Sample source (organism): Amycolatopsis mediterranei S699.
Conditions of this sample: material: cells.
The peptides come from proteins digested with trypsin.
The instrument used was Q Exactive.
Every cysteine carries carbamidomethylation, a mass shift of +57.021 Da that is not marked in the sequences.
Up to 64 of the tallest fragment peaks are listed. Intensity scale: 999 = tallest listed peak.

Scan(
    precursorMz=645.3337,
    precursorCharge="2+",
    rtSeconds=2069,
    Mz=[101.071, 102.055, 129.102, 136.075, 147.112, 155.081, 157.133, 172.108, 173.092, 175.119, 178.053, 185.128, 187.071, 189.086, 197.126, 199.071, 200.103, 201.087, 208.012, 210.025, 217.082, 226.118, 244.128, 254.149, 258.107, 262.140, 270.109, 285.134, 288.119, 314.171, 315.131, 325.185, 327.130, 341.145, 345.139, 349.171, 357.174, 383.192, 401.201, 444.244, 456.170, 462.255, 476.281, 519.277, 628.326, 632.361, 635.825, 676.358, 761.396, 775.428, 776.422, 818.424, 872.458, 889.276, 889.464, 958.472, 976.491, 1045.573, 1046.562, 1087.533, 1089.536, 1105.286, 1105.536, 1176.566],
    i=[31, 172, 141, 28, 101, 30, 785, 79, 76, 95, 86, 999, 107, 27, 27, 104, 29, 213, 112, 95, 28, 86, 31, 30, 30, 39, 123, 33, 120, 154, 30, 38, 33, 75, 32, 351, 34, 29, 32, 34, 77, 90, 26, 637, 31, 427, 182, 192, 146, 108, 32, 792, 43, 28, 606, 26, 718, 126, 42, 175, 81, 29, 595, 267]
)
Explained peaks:
147.112 → y1
262.140 → y2
349.171 → y3
462.255 → y4
519.277 → y5
632.361 → y6
761.396 → y7
818.424 → y8
889.464 → y9
976.491 → y10
1105.536 → y11
1176.566 → y12
185.128 → b2
314.171 → b3
401.201 → b4
129.102 → y1-H2O
244.128 → y2-H2O
444.244 → y4-H2O
958.472 → y10-H2O
1087.533 → y11-H2O
383.192 → b4-H2O
157.133 → a2
173.092 → int. AE-CO
187.071 → int. GE
189.086 → int. ES-CO
199.071 → int. ES-H2O
201.087 → int. AE
217.082 → int. ES
258.107 → int. AGE
270.109 → int. AES-H2O
288.119 → int. AES
345.139 → int. ESAG
357.174 → int. GEIG
102.055 → imm E
Interpretation: LAESAGEIGLSDK - 0.99
Mods: none | Chemical formula: C54H92N14O22 | Error: +1.4 ppm | Share of listed intensity explained: 81% | Cleavages seen: 12 of 12 | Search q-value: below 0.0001 | Species: Amycolatopsis mediterranei | Neutral mass: 1288.653 Da